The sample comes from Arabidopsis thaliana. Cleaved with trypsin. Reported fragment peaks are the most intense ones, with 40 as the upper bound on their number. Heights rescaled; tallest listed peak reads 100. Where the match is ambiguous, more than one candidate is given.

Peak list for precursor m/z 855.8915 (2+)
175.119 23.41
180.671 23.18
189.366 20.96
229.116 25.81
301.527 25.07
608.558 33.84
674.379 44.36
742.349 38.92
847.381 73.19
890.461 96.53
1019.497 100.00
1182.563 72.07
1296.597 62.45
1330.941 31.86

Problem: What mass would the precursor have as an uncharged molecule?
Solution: First m/z − 1.00728, then × 2: 1709.768 Da.

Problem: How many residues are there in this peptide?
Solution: It has 14 residues.

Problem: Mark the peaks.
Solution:
m/z 175.12: y1+ +R
m/z 674.38: y5+
m/z 890.46: y7+ +TD
m/z 1019.50: y8+ +E
m/z 1182.56: y9+ +Y
m/z 1296.60: y10+ +N
m/z 229.12: b2+ +LD
m/z 847.38: p-NH3++

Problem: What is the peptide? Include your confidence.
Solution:
  LDADNYETDEELKR [99%]